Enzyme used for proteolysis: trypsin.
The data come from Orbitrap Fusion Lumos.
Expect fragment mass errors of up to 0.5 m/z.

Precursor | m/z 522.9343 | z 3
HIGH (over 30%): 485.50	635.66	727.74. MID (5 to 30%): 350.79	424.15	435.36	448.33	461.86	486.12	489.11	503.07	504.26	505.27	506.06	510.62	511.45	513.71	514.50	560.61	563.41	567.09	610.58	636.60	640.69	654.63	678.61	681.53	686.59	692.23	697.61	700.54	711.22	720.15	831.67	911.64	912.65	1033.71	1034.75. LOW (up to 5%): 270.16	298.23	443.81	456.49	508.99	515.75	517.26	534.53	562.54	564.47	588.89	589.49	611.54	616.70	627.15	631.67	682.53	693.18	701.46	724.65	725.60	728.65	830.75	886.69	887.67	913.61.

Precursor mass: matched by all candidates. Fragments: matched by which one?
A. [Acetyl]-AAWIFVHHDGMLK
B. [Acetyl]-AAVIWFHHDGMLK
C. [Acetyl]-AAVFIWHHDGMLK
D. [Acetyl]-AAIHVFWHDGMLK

The answer is D, [Acetyl]-AAIHVFWHDGMLK.

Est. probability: 99%
Peak annotations: [(635.66, "y10++"), (727.74, "y12++"), (485.50, "y12+++"), (654.63, "b11++"), (567.09, "y9++"), (692.23, "y11++"), (711.22, "b12++"), (424.15, "y10+++"), (461.86, "y11+++"), (563.41, "y5+"), (503.07, "b8++"), (435.36, "b4+"), (700.54, "y6+"), (681.53, "b6+"), (448.33, "y4+"), (350.79, "y6++"), (1033.71, "y8+"), (560.61, "b9++"), (1034.75, "y8+ iso1"), (443.81, "y7++"), (886.69, "y7+"), (534.53, "b5+"), (682.53, "b6+ iso1"), (588.89, "b10++"), (701.46, "y6+ iso1"), (564.47, "y5+ iso1"), (887.67, "y7+ iso1"), (298.23, "b3+")]